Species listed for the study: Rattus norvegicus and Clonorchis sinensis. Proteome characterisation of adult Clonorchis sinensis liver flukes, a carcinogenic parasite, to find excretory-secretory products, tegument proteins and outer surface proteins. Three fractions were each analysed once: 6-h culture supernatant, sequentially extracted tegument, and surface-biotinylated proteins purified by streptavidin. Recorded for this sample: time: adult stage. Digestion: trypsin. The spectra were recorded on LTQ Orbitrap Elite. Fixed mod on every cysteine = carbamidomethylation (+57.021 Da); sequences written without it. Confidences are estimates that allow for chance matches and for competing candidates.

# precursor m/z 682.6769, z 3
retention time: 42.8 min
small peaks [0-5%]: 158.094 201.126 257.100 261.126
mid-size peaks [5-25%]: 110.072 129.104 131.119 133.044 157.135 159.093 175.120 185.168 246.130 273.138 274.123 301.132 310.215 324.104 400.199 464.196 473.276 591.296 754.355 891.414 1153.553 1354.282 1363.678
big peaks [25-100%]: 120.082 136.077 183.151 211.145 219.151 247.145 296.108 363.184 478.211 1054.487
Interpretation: FVLCYPLVYHYLN[Deamidated]GMR
Confidence: 99%
Lower-ranked matches: none found
Modified residues: deamidation on N13 | Formula: C97H140N22O23S2 | Calculated monoisotopic mass: 2044.9903 Da | Mass error: +9.1 ppm | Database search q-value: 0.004 | Protein match: Succinate dehydrogenase (Ubiquinone) cytochrome b subunit (CLF_105910, G7YEE0) | Protein's organism: Clonorchis sinensis | Precursor neutral mass: 2045.009 Da
Fragment ions: y1 at 175.120, y3 at 363.184, y4 at 478.211, y5 at 591.296, y6 at 754.355, y7 at 891.414, y8 at 1054.487, y9 at 1153.553, y11 at 1363.678, b2 at 247.145, y1-17 at 158.094, a2 at 219.151, PL-28 internal at 183.151, PL internal at 211.145, LC-28 internal at 246.130, YP internal at 261.126, YH-28 internal at 273.138, LC internal at 274.123, CY-28 internal at 296.108, YH internal at 301.132, PLV internal at 310.215, CY internal at 324.104, VYH internal at 400.199, YHY internal at 464.196, YPLV internal at 473.276, immonium H at 110.072, immonium F at 120.082, immonium C(cam) at 133.044, immonium Y at 136.077